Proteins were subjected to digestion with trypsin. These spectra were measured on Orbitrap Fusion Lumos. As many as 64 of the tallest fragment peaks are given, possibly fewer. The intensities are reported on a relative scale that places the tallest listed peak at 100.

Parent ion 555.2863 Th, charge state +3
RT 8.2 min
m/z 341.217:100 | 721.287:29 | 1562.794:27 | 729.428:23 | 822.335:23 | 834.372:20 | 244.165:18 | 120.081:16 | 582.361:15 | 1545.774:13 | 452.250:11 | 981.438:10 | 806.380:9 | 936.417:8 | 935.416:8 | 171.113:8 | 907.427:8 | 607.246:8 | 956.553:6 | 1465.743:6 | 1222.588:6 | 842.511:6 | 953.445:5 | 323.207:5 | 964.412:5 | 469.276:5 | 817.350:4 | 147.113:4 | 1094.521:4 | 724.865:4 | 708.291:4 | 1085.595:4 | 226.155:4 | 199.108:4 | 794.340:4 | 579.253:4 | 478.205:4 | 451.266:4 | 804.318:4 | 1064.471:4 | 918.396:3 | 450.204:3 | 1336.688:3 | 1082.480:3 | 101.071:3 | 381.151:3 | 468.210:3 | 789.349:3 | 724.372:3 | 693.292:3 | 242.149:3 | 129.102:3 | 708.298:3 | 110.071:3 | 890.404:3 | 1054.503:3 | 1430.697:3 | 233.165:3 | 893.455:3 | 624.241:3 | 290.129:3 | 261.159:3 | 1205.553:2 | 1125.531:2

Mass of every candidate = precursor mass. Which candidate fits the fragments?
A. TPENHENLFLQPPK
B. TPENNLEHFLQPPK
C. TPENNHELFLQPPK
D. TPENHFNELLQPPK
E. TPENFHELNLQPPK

TPENHENLFLQPPK, option A. How many b and y ions does each candidate match? 21 for A, 14 for B, 17 for C, 14 for D and 11 for E.

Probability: 99%
Peak annotations:
ion	m/z
Q immonium	101.07
H immonium	110.07
F immonium	120.08
y1-H2O	129.10
y1	147.11
y3^2+	171.11
b2	199.11
y2-H2O	226.16
internal LF-CO	233.17
internal LQ	242.15
y2	244.17
internal LF	261.16
b5^2+	290.13
y3-H2O	323.21
y3	341.22
internal ENH	381.15
y4-H2O	451.27
y4-NH3	452.25
b8^2+	468.21
y4	469.28
internal PENH	478.21
b5	579.25
y5	582.36
internal PENHE	607.25
b6	708.30
internal PENHEN	721.29
y12-H2O^2+	724.37
y12-NH3^2+	724.87
y6	729.43
a7	794.34
b7-H2O	804.32
b7	822.34
y7	842.51
a8	907.43
b8-NH3	918.40
b8	935.42
b8 iso1	936.42
y8	956.55
b9-H2O	1064.47
b9	1082.48
y9	1085.60
y11	1336.69
y12	1465.74
y13-NH3	1545.77
y13	1562.79